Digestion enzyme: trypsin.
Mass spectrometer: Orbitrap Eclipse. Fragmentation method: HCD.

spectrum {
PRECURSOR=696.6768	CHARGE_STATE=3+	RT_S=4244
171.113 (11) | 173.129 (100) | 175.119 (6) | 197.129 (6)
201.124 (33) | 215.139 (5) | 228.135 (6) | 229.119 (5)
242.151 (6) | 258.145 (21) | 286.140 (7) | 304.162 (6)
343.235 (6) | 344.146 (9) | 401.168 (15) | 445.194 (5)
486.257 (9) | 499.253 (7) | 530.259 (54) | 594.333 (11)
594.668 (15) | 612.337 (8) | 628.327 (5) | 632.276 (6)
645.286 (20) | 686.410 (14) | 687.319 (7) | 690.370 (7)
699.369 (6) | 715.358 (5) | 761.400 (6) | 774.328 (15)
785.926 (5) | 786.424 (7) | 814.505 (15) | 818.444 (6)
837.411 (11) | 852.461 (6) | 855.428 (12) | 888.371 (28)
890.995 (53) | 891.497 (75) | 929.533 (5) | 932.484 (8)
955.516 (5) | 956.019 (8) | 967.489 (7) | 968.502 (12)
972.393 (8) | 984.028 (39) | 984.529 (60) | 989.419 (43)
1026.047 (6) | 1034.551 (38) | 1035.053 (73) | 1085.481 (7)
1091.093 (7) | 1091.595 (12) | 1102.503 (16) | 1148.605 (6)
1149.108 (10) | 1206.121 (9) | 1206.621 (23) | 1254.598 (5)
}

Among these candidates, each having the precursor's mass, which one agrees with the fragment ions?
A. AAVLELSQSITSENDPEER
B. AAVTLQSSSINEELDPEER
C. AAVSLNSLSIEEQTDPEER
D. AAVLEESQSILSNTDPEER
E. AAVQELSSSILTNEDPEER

(E)
Matched b and y ions stand at 6 for A, 5 for B, 5 for C, 5 for D and 12 for E.

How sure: confident, 99%
Fragment ions: 175.119 is y(1); 304.162 is y(2); 530.259 is y(4); 645.286 is y(5); 774.328 is y(6); 888.371 is y(7); 989.419 is y(8); 1102.503 is y(9); 242.151 is b(3); 499.253 is b(5); 612.337 is b(6); 699.369 is b(7); 972.393 is y(8)-NH3; 1085.481 is y(9)-NH3; 855.428 is b(9)-H2O; 968.502 is b(10)-H2O
Looks chimeric with: TVGIDDLTGEPLIQREDDKPETVIK [z=4] - 201.124 is b(2); 258.145 is b(3); 486.257 is b(5); 686.410 is y(6); 814.505 is y(7); 929.533 is y(8)